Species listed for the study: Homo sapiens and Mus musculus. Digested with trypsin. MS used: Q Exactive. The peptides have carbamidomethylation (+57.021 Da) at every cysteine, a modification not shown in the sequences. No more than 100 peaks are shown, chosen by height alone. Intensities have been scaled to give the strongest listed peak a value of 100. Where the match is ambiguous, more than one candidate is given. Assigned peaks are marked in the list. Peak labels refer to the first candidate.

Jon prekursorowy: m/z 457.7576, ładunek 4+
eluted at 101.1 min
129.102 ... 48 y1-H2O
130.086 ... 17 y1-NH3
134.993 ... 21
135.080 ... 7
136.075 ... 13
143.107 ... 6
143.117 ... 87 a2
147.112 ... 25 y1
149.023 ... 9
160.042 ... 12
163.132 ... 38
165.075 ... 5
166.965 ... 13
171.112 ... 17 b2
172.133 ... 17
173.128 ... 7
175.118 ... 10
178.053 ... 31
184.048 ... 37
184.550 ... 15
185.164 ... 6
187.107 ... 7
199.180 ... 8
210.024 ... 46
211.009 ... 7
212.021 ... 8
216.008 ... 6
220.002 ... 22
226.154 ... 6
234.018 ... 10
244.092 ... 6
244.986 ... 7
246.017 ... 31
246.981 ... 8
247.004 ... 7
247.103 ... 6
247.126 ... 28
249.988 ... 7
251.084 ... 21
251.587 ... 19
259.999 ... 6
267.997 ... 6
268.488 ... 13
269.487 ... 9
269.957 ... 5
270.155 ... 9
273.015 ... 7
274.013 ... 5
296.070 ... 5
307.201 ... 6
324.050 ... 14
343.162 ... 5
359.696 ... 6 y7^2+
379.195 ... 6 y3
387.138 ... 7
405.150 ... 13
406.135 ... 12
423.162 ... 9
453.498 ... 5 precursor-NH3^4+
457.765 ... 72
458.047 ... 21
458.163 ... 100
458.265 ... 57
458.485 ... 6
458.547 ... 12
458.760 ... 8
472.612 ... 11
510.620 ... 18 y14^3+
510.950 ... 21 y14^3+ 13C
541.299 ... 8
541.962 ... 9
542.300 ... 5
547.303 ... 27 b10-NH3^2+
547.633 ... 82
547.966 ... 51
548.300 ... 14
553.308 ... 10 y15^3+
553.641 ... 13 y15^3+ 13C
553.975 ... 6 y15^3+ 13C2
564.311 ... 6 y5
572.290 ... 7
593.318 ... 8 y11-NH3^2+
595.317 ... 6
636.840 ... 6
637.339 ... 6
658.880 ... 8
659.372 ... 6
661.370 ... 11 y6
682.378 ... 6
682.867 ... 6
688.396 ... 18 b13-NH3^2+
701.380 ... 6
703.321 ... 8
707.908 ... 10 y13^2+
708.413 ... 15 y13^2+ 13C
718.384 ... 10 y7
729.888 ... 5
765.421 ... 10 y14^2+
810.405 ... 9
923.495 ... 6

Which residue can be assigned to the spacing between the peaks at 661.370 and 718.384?
The step is 57.014; glycine (G) has residue mass 57.021 and matches it.

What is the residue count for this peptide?
17 residues in total.

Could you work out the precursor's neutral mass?
Take the m/z, subtract 1.00728, multiply what remains by 4, and you get 1827.001 Da.

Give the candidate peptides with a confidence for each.
GLQDVLRTNLGPKGTMK
Estimated probability: 99%
Alternatives: n/a

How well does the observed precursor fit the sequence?
The expected m/z is 457.7582, making the error -1.3 ppm.